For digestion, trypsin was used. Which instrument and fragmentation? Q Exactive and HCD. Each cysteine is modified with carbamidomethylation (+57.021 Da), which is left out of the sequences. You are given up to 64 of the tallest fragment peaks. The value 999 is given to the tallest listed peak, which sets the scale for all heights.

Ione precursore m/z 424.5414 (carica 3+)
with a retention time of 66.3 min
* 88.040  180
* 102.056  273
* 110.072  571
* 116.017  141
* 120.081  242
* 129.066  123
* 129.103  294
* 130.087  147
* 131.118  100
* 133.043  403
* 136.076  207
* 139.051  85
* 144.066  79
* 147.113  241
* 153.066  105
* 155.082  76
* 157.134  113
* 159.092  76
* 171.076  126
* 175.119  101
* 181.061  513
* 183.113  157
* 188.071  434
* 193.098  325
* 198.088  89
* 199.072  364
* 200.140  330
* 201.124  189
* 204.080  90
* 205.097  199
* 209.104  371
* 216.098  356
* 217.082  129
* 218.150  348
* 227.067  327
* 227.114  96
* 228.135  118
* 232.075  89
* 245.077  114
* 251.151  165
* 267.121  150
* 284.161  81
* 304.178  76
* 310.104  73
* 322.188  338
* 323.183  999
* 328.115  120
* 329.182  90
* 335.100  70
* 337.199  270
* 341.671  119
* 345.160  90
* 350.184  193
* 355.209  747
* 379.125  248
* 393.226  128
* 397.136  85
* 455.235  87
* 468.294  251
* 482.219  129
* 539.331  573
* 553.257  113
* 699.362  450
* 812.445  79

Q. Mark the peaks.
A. 147.113: y1, 218.150: y2, 355.209: y3, 468.294: y4, 539.331: y5, 699.362: y6, 350.184: y6^2, 812.445: y7, 245.077: b2, 129.103: y1-H2O, 130.087: y1-NH3, 200.140: y2-H2O, 201.124: y2-NH3, 337.199: y3-H2O, 341.671: y6-NH3^2, 455.235: y8-NH3^2, 227.067: b2-H2O, 328.115: b3-H2O, 102.056: a1, 217.082: a2, 322.188: internal AIH, 329.182: internal TNL, 345.160: internal LCA, 393.226: internal AIHA, 482.219: internal CAIH, 88.040: D immonium, 110.072: H immonium, 133.043: C(cam) immonium

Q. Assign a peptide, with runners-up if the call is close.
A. EDTNLCAIHAK
Match probability: 99%

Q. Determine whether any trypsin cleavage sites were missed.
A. No missed sites.

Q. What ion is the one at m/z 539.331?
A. The peak at m/z 539.331 comes from y5, that is, the last 5 residues (AIHAK), charge 1+.

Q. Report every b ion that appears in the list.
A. b2.

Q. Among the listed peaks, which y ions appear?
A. y1, y2, y3, y4, y5, y6 and y7.